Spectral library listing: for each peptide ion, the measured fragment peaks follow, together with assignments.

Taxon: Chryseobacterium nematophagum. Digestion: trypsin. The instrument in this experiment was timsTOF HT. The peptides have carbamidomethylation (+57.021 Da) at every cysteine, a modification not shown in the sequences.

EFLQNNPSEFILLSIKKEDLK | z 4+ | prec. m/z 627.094
[
[260.194] 8 <y2>
[298.213] 9
[311.149] 8
[372.198] 10 <b3-H2O>
[389.228] 7
[407.867] 9
[453.748] 10
[457.324] 7
[490.703] 9
[518.251] 7 <b4>
[527.758] 9
[537.833] 14
[549.571] 8
[561.318] 7
[592.274] 7
[593.879] 15 <y10^2>
[594.377] 17 <y10^2 isotope>
[601.261] 22
[613.995] 7
[622.948] 7
[631.313] 13
[635.316] 10
[639.320] 11
[647.017] 11
[649.308] 9
[650.418] 16 <y11^2>
[650.923] 24 <y11^2 isotope>
[653.812] 8
[658.035] 7
[665.645] 9
[666.302] 9
[670.971] 18
[670.982] 33
[689.349] 17
[694.374] 12
[694.988] 27
[695.038] 15
[701.322] 10
[701.369] 7
[719.813] 7
[723.942] 10 <y12^2>
[723.959] 7
[724.456] 16
[725.561] 7
[727.689] 12
[728.336] 7 <b6-H2O>
[729.323] 7 <b6-NH3>
[734.895] 9
[739.086] 8
[744.411] 8
[747.411] 9
[753.869] 17
[760.433] 11
[788.477] 25 <y13^2>
[788.966] 7
[789.369] 8
[793.969] 8
[801.450] 10
[814.468] 8
[819.377] 7
[821.962] 9
[830.405] 19
[836.399] 11
[838.900] 12
[842.880] 7
[871.511] 7 <y15-H2O^2>
[872.012] 14 <y15-NH3^2>
[881.034] 9
[893.911] 11
[894.380] 9
[907.446] 8
[935.436] 9
[936.524] 11
[957.949] 11
[960.569] 12 <y8>
[960.942] 12
[987.544] 8
[1024.962] 11
[1042.483] 7
[1050.466] 8
[1187.718] 8
[1262.717] 15
[1306.613] 20
[1377.682] 35
[1405.680] 34
[1491.693] 24
[1519.748] 10
[1662.968] 33 <y14>
[1673.814] 13
[1676.814] 14
[1690.804] 17
[1760.015] 100 <y15>
[1760.047] 27
[1874.059] 9 <y16>
[2010.893] 34
[2011.921] 29
[2062.141] 16
[2079.967] 30
[2294.134] 27
[2295.089] 20
]
Match probability: 0.99